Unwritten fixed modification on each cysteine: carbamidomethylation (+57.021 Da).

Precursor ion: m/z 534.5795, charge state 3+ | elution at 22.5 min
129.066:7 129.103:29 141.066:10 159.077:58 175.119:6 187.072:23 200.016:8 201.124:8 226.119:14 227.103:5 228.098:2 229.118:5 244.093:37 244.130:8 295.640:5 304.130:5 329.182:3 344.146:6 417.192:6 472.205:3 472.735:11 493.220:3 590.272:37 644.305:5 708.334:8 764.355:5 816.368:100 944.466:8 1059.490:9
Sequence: DAGADLDKPEPTCGR (prob. 99%)
Elemental formula: C64H104N20O26S; Calculated monoisotopic mass: 1600.7151 Da; Matched intensity: 81%; Cleavages seen: 9 of 14; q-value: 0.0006; Source protein: NF-kappa-B inhibitor beta (NFKBIB, Q15653); Position in protein: 228-242; Taxon: Homo sapiens; Neutral mass: 1600.717 Da
Fragment matches: 129.066: AG internal, 159.077: a2, 175.119: y1, 187.072: b2, 201.124: DL-CO internal, 227.103: PE internal, 229.118: DL internal, 244.093: b3, 244.130: DK internal, 295.640: y5++, 344.146: DLD internal, 472.735: y8++, 493.220: y4, 590.272: y5, 644.305: y11++, 708.334: y13++, 816.368: y7, 944.466: y8, 1059.490: y9

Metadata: This sample is of Homo sapiens origin. Sample conditions: strain: U2OS; material: cells; genotype: stable HA-RelA expression; treatment: etoposide; dose: 50 µM; time: 30 min; medium: DMEM with 10% FBS; extract: anti-HA RelA immunoprecipitation, TiO2 phosphopeptide enrichment. enzyme=trypsin. How were the spectra acquired? On Q Exactive HF, using HCD.